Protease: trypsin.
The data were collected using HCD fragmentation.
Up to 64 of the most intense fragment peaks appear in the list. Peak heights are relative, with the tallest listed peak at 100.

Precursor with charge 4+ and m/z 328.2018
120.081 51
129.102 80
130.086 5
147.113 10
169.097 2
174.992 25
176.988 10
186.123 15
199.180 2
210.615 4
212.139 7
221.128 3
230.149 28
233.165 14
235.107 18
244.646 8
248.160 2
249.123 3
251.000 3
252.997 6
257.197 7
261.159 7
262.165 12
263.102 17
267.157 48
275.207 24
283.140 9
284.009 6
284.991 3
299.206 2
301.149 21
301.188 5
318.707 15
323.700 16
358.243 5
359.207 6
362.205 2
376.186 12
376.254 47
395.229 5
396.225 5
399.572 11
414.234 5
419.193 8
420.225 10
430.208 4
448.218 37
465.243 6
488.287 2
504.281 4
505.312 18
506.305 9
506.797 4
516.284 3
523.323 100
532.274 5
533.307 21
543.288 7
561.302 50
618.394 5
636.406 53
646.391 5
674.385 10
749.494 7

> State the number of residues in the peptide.
Its length is 11 residues.

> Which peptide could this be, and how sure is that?
1) IGKDFILFTKK, probability 99%

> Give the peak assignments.
120.081 imm F, 129.102 y1-H2O, 130.086 y1-NH3, 147.113 y1, 186.123 GK internal, 212.139 TK-H2O internal, 221.128 FT-CO internal, 230.149 TK internal, 233.165 FI-CO internal, 235.107 DF-CO internal, 249.123 FT internal, 257.197 y2-H2O, 261.159 FI internal, 262.165 y4^2, 263.102 DF internal, 275.207 y2, 299.206 b3, 301.149 GKD internal, 318.707 y5^2, 323.700 p-H2O^4, 358.243 y3-H2O, 362.205 LFT internal, 376.186 DFI internal, 376.254 y3, 396.225 b4-H2O, 399.572 y10^3, 414.234 b4, 448.218 GKDF internal, 504.281 KDFI internal, 505.312 y4-H2O, 523.323 y4, 533.307 a5, 543.288 b5-H2O, 561.302 b5, 618.394 y5-H2O, 636.406 y5, 646.391 a6, 674.385 b6, 749.494 y6